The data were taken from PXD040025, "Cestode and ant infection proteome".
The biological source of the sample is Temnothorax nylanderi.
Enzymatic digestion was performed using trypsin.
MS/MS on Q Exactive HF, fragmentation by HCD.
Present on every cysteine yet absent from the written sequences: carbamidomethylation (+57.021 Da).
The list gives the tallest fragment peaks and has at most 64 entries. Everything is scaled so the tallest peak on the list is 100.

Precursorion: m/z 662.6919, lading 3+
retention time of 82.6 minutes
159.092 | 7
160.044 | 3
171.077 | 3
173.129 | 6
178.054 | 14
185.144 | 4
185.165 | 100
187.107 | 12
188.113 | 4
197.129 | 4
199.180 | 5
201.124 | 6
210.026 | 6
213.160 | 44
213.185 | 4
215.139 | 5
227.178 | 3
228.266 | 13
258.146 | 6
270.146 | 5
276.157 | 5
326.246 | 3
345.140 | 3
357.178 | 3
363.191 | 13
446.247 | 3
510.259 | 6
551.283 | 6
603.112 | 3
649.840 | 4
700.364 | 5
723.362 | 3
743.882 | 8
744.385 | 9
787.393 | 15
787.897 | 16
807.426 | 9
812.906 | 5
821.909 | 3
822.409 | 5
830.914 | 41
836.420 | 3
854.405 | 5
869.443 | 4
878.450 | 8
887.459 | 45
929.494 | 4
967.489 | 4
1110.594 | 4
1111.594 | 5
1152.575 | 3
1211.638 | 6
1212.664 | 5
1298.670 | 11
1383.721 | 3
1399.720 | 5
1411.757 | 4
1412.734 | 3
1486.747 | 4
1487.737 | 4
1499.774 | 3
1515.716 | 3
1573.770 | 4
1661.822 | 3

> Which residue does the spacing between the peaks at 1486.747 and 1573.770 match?
The observed gap, 87.023, agrees with the residue mass of serine (S), 87.032.

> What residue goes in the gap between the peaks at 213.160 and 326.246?
The spacing comes out at 113.086. That corresponds to leucine or isoleucine (L/I), residue mass 113.084.

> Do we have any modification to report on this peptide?
Negative.

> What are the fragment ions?
a2 (185.17), y16^2 (887.46), b2 (213.16), y15^2 (830.91), y14^2 13C (787.90), y14^2 (787.39), y3 (363.19), y11 (1298.67), y7 (807.43), y13^2 13C (744.39), y13^2 (743.88), y16-H2O^2 (878.45), y10 (1211.64), y2-H2O (258.15), y4 (510.26), internal LS-CO (173.13), internal LS (201.12), y12 (1399.72), y15-NH3^2 (822.41), internal IL-CO (199.18), y2 (276.16), y12^2 (700.36), y9 13C (1111.59), y11^2 (649.84), y9 (1110.59), y14 (1573.77), y13 (1486.75), b3 (326.25), y15-H2O^2 (821.91), internal IL (227.18)

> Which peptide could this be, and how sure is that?
VILSSSTSTFRPSLFSEK - very strong

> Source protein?
Lambda-crystallin homolog (LOC112455516, A0A6J1PV96, Temnothorax curvispinosus), residues 116 to 133 (shared; other genes: 1).